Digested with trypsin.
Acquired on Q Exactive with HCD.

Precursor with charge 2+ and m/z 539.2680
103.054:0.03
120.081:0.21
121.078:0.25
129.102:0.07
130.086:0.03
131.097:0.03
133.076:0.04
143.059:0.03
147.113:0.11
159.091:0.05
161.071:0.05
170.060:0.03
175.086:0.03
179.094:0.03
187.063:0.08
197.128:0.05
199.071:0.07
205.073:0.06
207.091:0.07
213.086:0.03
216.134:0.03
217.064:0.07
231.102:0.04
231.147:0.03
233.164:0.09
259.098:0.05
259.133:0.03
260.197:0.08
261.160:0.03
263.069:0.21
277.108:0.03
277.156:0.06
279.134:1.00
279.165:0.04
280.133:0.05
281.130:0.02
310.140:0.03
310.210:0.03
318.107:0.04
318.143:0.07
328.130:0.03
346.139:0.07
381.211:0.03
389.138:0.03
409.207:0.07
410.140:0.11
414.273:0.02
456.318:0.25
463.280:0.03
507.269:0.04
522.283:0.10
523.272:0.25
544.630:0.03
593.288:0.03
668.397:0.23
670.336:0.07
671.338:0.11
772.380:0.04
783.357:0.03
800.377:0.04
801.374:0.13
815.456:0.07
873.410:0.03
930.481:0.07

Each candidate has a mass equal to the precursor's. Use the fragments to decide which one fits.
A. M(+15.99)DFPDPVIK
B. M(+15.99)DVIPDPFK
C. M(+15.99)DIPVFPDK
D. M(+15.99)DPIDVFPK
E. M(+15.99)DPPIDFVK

A
Matched b and y ions per candidate: 8 for A, 4 for B, 4 for C, 4 for D and 4 for E.

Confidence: 99%
Annotated peaks: 120.081 is F immonium; 129.102 is y(1)-H2O; 130.086 is y(1)-NH3; 147.113 is y(1); 199.071 is b(2)-CH4SO; 260.197 is y(2); 263.069 is b(2); 310.140 is PDP internal; 310.210 is PVI internal; 346.139 is b(3)-CH4SO; 409.207 is PDPV internal; 410.140 is b(3); 456.318 is y(4); 507.269 is prec-CH4SO++; 668.397 is y(6); 815.456 is y(7); 930.481 is y(8)